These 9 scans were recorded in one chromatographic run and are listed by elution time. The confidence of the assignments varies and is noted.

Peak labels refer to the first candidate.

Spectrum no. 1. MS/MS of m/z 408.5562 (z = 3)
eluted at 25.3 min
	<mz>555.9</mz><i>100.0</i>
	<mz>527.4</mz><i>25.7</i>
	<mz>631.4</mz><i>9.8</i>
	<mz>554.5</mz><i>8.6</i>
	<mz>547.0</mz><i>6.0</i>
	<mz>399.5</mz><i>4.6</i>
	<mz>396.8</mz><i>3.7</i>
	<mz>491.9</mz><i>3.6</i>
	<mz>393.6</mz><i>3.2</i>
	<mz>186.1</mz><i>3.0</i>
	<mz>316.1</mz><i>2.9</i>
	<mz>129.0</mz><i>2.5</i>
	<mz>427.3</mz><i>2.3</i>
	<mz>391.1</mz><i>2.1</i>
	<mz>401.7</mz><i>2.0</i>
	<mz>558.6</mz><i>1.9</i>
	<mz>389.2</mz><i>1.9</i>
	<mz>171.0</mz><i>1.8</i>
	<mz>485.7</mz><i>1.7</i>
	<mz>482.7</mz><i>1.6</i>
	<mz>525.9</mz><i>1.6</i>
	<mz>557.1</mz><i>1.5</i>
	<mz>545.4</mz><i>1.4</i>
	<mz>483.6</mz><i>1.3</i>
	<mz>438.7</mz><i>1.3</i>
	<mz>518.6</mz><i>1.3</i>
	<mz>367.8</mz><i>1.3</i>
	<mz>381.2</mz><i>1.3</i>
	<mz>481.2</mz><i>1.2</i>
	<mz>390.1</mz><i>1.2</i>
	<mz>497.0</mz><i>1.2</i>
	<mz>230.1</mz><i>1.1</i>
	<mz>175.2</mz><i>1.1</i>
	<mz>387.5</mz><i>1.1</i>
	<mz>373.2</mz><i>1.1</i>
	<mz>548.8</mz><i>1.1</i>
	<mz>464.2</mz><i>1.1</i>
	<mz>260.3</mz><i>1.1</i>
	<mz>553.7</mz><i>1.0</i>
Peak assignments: 427.3 [y6++]; 491.9 [y7++ +E]; 527.4 [y8++ +A]; 555.9 [y9++ +G]; 547.0 [y9-H2O++]
Top hit: IGAEVYH(+57.02)HLK
Probability: 0.45
Alternatives: IGAEVYHH(+57.02)LK (0.25)
The peaks do not settle the modification site.
Neutral mass: 1222.647 Da

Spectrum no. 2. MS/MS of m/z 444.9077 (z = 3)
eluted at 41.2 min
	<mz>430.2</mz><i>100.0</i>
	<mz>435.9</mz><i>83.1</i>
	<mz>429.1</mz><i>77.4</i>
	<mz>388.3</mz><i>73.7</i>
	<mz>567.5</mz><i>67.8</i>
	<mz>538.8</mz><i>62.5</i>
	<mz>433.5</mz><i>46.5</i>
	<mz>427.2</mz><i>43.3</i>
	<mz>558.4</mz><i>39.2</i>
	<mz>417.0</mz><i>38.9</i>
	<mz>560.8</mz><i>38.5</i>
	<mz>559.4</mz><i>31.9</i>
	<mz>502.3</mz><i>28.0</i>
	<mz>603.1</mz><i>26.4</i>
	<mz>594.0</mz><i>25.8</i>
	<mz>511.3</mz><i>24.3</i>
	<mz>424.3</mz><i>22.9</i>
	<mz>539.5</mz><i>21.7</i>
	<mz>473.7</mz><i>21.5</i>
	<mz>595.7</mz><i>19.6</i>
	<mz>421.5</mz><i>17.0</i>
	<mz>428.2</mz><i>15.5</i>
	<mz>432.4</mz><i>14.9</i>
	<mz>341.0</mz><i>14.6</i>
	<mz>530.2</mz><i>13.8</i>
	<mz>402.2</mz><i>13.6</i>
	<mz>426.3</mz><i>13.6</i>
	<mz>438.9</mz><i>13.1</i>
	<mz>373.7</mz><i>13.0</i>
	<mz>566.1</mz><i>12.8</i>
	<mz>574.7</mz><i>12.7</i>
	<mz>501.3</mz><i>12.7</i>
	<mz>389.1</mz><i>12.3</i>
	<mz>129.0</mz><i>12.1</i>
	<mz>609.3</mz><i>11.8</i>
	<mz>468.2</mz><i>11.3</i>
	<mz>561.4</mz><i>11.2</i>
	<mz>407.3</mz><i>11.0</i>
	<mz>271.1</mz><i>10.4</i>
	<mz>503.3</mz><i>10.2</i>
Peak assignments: 388.3 [y3 +KLK]; 502.3 [y4 +N]; 538.8 [y8++]; 603.1 [y9++ +K]; 558.4 [b4]; 426.3 [b3-NH3]; 407.3 [b6-H2O++]; 594.0 [b9++ or y9-H2O++]; 389.1 [y3 isotope]; 503.3 [y4 isotope]
Top hit: (+57.02)-AKWDSWNKLK
Probability: 0.35
Alternatives: AKWDSWNK(+57.02)LK (0.15); AK(+57.02)WDSWNKLK (0.10)
The peaks do not settle the modification site.
Neutral mass: 1331.701 Da

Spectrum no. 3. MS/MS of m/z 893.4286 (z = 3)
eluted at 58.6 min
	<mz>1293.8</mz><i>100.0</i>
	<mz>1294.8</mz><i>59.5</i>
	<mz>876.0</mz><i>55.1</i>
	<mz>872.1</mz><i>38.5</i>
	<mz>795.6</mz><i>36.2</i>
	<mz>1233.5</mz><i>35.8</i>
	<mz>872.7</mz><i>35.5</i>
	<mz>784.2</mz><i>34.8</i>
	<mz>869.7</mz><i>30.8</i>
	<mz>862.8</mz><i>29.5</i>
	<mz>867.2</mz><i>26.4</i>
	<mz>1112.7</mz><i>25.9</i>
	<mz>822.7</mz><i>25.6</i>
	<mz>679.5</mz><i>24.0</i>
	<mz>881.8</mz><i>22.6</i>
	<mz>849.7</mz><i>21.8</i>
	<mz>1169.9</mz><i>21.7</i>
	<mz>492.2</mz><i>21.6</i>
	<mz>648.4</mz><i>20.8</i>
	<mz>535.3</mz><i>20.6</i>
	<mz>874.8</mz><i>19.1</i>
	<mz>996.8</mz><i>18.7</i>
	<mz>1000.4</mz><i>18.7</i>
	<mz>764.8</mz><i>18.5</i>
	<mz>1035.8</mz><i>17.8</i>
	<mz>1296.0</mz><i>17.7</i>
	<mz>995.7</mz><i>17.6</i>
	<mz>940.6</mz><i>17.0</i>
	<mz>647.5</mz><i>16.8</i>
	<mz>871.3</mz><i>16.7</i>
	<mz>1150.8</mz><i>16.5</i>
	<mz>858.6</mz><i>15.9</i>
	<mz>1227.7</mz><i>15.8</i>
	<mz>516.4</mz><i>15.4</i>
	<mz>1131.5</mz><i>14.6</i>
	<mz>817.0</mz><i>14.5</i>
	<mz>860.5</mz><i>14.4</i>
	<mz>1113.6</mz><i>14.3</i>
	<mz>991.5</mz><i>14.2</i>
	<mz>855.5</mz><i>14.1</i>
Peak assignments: 516.4 [y4]; 679.5 [y5 +Y]; 940.6 [y7 +NF]; 1112.7 [y9 +GD]; 1227.7 [y10 +D]; 764.8 [y13++ +Q(+0.98)GD]; 822.7 [y14++ +D]; 1169.9 [y20++]; 1233.5 [y21++ +K]; 1035.8 [b9]; 1150.8 [b10 +D]; 784.2 [b14++]; 869.7 [b16++ +GD]; 1000.4 [b18++ +NF]; 1131.5 [b20++ +YV]; 795.6 [a7]; 1113.6 [y9 isotope]
Top hit: IVKTDEHVIDQ(+0.98)GDDGDNFYVIER
Probability: 0.85
Source protein: cAMP-dependent protein kinase type II-alpha regulatory subunit (Prkar2a, P12367)
Neutral mass: 2677.264 Da

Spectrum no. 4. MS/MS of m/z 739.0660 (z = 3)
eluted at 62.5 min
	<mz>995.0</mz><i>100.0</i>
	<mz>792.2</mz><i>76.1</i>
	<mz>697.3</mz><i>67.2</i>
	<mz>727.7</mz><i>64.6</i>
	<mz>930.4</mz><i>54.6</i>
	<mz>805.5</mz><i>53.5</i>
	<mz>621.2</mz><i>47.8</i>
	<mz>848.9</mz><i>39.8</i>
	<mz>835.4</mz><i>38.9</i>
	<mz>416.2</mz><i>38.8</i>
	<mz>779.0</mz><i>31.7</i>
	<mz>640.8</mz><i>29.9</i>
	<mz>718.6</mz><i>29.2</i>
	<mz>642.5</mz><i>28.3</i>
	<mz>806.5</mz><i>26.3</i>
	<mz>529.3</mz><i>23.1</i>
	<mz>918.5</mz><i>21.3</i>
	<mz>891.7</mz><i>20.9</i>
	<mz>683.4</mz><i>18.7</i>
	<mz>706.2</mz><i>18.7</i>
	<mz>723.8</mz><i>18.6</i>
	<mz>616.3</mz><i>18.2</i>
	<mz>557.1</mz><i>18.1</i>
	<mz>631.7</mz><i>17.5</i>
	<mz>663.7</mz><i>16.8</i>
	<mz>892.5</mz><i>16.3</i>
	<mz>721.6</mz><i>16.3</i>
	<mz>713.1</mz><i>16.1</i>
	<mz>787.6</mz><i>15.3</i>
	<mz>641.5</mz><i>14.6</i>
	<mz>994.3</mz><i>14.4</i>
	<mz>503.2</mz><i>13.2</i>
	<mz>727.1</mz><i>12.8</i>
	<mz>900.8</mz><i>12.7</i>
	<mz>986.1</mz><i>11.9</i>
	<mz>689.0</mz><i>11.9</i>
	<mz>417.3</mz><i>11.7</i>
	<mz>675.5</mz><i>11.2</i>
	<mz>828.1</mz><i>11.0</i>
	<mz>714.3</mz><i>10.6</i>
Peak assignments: 416.2 [y4]; 529.3 [y5 +L]; 642.5 [y6 +L]; 805.5 [y7 +Y]; 918.5 [y8 +I]; 557.1 [y9++ +H(+57.02)]; 621.2 [y10++ +K]; 792.2 [y13++ +VNE]; 848.9 [y14++ +L]; 930.4 [y15++ +Y]; 995.0 [y16++ +E]; 706.2 [b11++]; 787.6 [b12++ +Y]; 900.8 [b14++ +LL]; 503.2 [b4-NH3]; 616.3 [b5-NH3]; 891.7 [b14-H2O++]; 417.3 [y4 isotope]; 806.5 [y7 isotope]
Top hit: QVEYLVNEKH(+57.02)IYLLPSGR
Probability: 0.50
Alternatives: QVEYLVNEK(+57.02)HIYLLPSGR (0.20); QVEYLVNE(+57.02)KHIYLLPSGR (0.05)
The peaks do not settle the modification site.
Neutral mass: 2214.176 Da

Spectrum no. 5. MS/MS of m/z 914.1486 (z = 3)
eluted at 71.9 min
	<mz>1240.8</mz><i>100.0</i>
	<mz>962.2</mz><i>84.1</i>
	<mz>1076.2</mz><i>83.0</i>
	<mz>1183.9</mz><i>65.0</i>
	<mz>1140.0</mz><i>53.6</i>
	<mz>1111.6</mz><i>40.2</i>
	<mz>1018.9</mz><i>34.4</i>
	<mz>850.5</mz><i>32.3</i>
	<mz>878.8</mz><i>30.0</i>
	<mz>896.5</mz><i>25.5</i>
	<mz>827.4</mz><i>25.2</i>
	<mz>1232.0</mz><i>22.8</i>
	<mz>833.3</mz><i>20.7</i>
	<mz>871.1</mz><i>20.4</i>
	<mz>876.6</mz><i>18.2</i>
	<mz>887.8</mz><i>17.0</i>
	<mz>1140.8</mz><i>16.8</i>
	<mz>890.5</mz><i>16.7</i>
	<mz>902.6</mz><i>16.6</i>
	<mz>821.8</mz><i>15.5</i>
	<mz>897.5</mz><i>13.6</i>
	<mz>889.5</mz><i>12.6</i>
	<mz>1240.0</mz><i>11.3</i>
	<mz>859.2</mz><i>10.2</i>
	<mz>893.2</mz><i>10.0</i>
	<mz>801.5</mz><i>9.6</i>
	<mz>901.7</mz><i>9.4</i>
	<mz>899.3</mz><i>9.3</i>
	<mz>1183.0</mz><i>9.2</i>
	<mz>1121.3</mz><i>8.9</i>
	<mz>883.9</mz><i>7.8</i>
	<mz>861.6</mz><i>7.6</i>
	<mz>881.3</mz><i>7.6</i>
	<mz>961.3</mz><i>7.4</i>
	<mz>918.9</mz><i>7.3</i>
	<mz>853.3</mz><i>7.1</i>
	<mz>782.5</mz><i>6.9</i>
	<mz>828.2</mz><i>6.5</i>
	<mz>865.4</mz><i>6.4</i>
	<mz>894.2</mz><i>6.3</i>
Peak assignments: 782.5 [y7]; 890.5 [y16++]; 918.9 [y17++ +G]; 962.2 [y18++ +S]; 1018.9 [y19++ +L]; 1076.2 [y20++ +D]; 1111.6 [y21++ +A]; 1140.0 [y22++ +G]; 1183.9 [y23++ +S]; 1240.8 [y24++ +N]; 876.6 [y25+++ +F]; 850.5 [b17-H2O++]
Top hit: IFNSGADLSGITEEN(+0.98)APLKLSQAVHK
Probability: 0.60
Alternatives: IFNSGADLSGITEENAPLKLSQ(+0.98)AVHK (0.15); IFNSGADLSGITEENAPLKLSQAVHK as its M+1 isotope (0.05)
Neutral mass: 2739.424 Da

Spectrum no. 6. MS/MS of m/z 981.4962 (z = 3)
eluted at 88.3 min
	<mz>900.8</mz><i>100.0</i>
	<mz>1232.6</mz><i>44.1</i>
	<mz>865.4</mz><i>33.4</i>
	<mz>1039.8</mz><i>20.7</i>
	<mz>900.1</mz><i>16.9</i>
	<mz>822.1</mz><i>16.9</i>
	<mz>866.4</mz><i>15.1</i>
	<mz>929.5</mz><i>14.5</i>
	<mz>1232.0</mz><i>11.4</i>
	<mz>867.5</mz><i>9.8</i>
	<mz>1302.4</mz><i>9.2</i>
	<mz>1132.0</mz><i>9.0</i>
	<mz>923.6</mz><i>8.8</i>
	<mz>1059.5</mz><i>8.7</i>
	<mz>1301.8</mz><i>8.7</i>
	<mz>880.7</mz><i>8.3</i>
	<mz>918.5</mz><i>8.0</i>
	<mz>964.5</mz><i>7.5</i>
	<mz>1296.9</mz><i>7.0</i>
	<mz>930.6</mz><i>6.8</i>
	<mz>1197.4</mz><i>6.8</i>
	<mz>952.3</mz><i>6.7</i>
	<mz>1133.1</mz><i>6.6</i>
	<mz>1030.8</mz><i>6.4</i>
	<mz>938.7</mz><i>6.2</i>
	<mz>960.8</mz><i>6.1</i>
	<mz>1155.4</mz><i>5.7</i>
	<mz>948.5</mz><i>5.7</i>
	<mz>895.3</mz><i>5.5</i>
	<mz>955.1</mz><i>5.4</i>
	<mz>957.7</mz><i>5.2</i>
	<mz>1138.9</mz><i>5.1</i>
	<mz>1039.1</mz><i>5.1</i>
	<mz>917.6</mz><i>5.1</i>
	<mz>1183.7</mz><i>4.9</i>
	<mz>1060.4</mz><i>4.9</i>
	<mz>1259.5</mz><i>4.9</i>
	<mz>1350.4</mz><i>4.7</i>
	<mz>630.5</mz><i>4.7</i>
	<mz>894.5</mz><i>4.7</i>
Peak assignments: 865.4 [y8]; 1059.5 [y10 +GH]; 1259.5 [y12 +SL]; 630.5 [y12++]; 880.7 [y17++]; 1132.0 [y21++]; 1301.8 [y24++ +PLE]; 1350.4 [y25++ +P]; 900.8 [y25+++]; 929.5 [y26+++ +S]; 1183.7 [b11]; 1039.8 [b20++]; 923.6 [b27+++ or y26-H2O+++]; 866.4 [y8 isotope]; 1060.4 [y10 isotope]
Top hit: VGSPPLEKFN(+0.98)IWGGSLSLGHPFGATGC(+57.02)R
Probability: 0.40
Neutral mass: 2941.467 Da

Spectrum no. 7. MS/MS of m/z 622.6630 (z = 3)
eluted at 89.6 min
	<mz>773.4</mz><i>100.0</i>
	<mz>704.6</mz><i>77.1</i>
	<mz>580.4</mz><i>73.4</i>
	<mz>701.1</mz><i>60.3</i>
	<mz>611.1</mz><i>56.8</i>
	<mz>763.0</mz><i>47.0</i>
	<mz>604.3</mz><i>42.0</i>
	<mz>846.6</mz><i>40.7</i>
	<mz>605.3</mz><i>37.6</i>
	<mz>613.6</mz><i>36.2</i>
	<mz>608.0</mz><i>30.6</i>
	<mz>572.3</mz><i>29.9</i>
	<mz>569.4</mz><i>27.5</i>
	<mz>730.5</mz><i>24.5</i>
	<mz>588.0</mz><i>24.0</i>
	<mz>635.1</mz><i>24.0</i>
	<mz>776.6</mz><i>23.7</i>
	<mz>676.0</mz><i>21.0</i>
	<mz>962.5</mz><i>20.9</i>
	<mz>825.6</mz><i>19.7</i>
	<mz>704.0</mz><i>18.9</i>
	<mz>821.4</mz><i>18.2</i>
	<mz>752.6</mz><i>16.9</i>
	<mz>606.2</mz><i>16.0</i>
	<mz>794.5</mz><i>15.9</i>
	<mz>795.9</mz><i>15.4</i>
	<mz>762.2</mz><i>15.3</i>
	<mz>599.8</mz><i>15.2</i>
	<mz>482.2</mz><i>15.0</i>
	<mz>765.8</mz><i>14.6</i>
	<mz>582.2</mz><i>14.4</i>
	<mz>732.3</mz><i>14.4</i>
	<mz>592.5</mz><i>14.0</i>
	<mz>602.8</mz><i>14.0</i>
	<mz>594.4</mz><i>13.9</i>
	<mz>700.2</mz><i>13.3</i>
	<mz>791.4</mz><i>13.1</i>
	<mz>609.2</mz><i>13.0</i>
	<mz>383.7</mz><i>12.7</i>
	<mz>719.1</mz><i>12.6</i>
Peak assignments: 794.5 [y8]; 580.4 [b11++]
Top hit: LIGLQ(+0.98)ETSTKSTETGATK
Probability: 0.20
Alternatives: PRFISVGYVDDTELVR (0.10); LIGLQETSTKSTETGATK as its M+1 isotope (0.05)
Neutral mass: 1864.967 Da

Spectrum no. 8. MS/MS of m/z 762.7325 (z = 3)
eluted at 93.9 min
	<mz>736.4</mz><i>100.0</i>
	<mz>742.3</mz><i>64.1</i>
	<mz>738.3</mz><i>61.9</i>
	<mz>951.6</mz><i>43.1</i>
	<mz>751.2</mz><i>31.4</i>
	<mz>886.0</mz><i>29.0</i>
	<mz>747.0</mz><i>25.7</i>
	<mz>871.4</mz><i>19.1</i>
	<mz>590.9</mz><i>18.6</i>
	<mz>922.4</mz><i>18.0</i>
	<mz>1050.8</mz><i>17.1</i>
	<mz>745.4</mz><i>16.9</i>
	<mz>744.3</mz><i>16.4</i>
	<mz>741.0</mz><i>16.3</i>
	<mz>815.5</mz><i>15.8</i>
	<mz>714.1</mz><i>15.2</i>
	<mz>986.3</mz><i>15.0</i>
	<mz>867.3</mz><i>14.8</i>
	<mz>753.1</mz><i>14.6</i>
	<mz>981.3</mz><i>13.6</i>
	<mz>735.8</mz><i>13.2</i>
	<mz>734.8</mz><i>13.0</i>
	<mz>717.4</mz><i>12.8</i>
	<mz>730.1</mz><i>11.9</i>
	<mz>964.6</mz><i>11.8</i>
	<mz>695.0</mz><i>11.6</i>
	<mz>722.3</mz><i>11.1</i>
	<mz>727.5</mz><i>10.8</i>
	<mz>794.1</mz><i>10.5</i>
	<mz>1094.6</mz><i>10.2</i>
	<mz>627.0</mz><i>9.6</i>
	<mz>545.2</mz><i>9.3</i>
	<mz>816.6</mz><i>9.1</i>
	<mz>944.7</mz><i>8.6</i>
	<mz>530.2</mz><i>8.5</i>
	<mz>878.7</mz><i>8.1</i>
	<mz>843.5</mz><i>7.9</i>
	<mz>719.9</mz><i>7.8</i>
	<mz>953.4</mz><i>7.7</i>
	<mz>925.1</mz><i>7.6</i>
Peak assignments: none made
Top hit: no reliable match
Neutral mass: 2285.176 Da

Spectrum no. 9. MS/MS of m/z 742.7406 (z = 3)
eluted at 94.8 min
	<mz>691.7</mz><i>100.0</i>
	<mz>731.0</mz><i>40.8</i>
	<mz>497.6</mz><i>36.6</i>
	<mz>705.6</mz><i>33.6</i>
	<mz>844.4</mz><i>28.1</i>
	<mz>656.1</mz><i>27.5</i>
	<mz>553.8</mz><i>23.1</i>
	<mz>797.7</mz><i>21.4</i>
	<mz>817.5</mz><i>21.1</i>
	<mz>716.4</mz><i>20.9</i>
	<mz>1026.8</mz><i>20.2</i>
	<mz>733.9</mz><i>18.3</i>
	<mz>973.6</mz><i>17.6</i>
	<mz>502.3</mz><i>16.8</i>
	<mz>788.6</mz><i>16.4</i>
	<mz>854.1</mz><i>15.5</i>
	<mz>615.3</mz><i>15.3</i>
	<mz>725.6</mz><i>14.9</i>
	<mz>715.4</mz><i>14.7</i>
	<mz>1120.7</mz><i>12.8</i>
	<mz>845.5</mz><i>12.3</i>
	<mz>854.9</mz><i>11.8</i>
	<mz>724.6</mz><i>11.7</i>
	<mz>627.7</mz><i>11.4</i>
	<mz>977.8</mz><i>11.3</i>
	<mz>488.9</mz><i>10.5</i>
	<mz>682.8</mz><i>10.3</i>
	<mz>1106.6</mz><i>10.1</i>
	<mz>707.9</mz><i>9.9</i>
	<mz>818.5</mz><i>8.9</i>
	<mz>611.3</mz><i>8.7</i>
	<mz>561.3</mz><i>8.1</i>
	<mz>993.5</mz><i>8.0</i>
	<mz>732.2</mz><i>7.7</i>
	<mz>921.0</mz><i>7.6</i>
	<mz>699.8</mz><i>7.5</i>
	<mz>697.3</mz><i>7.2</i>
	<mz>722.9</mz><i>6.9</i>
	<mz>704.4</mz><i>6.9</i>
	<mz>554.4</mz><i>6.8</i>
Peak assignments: none made
Top hit: unidentified
Neutral mass: 2225.200 Da

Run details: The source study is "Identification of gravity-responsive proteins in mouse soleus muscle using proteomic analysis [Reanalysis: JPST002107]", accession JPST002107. Taxonomy: Mus musculus. The enzyme used for digestion was trypsin. Mass spectrometer LTQ Orbitrap Elite, fragmentation CID. Fragments were measured at unit resolution, so match them within 0.5 m/z.